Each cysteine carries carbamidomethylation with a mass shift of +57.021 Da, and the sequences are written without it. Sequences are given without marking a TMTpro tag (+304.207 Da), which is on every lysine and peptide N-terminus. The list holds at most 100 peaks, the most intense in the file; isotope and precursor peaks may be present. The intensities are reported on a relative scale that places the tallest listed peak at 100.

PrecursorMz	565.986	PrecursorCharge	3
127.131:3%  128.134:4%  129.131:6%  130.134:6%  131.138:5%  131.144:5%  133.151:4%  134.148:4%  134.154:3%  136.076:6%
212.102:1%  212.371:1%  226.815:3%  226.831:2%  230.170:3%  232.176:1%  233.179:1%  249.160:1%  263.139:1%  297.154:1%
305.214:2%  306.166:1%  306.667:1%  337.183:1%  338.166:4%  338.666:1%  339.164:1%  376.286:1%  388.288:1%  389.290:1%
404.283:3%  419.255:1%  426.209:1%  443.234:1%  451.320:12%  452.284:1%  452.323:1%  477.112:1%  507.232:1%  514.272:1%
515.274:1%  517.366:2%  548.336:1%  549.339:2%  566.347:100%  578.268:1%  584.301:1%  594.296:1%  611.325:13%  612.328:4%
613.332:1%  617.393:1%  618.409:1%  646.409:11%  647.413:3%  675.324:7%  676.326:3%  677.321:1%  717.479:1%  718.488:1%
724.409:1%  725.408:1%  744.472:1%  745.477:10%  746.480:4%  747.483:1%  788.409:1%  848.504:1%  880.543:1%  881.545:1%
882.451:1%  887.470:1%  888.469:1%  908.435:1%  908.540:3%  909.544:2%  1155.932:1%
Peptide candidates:
1. VLEVYLPAQM(ox)GR: firm
Modified residues: oxidation on M10
Calculated monoisotopic mass: 1694.9350 Da
Intensity explained: 50%
Cleavages seen: 8 of 11
Protein match: Glutamyl-tRNA amidotransferase (Bd0240, Q6MR59)
Position in protein: 86-97
Protein's organism: Bdellovibrio bacteriovorus
Measured neutral mass: 1694.936 Da
Fragment assignments: tag reporter 127.131, tag reporter 128.134, tag reporter 129.131, tag reporter 130.134, tag reporter 131.138, tag reporter 131.144, tag reporter 133.151, tag reporter 134.148, tag reporter 134.154, Imm-Y 136.076, internal VY 263.139, internal PAQ 297.154, whole tag 305.214, y(6)-CH4SO++ 306.166, y(6)-CH4SO++ iso1 306.667, y(6)++ 338.166, y(6)++ iso1 338.666, a(1) 376.286, b(1) 404.283, y(4)-CH4SO 443.234, y(4) 507.232, y(5)-CH4SO 514.272, y(5)-CH4SO iso1 515.274, b(2) 517.366, y(5) 578.268, y(6)-CH4SO 611.325, y(6)-CH4SO iso1 612.328, y(6)-CH4SO iso2 613.332, a(3) 618.409, b(3) 646.409, b(3) iso1 647.413, y(6) 675.324, y(6) iso1 676.326, a(4) 717.479, a(4) iso1 718.488, y(7)-CH4SO 724.409, y(7)-CH4SO iso1 725.408, b(4) 745.477, b(4) iso1 746.480, b(4) iso2 747.483, y(7) 788.409, a(5) 880.543, y(8)-CH4SO 887.470, y(8)-CH4SO iso1 888.469, b(5) 908.540, b(5) iso1 909.544

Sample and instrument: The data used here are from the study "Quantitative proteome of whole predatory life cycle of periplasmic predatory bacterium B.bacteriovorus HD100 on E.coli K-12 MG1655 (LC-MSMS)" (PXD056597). Sample species: Bdellovibrio bacteriovorus HD100. Recorded for this sample: strain: HD100 and K-12 MG1655; material: cell pellet; genotype: wild type; medium: Ca/HEPES buffer. Cleavage enzyme: trypsin. Mass spectrometer used: Orbitrap Fusion Lumos.